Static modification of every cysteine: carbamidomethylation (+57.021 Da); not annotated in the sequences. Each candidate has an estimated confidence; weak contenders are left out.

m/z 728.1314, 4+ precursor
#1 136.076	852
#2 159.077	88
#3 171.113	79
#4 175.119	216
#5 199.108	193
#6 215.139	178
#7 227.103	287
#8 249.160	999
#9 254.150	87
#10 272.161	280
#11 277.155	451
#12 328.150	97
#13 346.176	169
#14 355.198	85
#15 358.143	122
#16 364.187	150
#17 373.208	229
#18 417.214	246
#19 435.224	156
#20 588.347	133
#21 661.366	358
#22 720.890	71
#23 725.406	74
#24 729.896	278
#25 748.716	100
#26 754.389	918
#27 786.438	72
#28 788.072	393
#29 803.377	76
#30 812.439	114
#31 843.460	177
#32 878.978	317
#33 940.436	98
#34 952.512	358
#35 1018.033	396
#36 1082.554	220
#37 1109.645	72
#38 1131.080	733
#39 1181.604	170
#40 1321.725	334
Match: YLSAITPEMFANIHPDLALSHGIKDR (prob. 99%)
Mods: none
Chemical formula: C131H205N35O38S
Calculated monoisotopic mass: 2908.4905 Da
Precursor mass error: +2.0 ppm
Intensity explained: 97%
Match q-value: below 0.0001
Protein: Formate dehydrogenase, catalytic subunit alpha FdhA (fdhA3, A0AA86AQU3)
Protein's organism: Sulfurospirillum multivorans
Precursor neutral mass: 2908.496 Da
Order not shown by the fragments: Y1-L2, P15-D16, L17-L19, G22-D25
What each peak is: a2 at 249.160, y20+++ at 754.389, immonium Y at 136.076, y20++ at 1131.080, b2 at 277.155, y18++ at 1018.033, y21+++ at 788.072, y12++ at 661.366, y17++ at 952.512, y12 at 1321.725, y16++ at 878.978, internal-PE at 227.103, internal-LSA at 272.161, y13++ at 729.896, b4-H2O at 417.214, internal-SAIT at 373.208, y19++ at 1082.554, y1 at 175.119, internal-TP at 199.108, internal-IT at 215.139, y15++ at 843.460, y21++ at 1181.604, b3-H2O at 346.176, b4 at 435.224, b3 at 364.187, y5 at 588.347, internal-PEM at 358.143, y7 at 812.439, internal-TPE at 328.150, internal-SA at 159.077, internal-LSA-H2O at 254.150, internal-GI at 171.113, y6 at 725.406, y14++ at 786.438, y10 at 1109.645, y13-H2O++ at 720.890

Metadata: Species listed for the study: Sulfurospirillum multivorans and Sulfurospirillum cavolei NBRC 109482. The proteins were cleaved with trypsin. The instrument was Orbitrap Fusion, and the fragmentation method was HCD.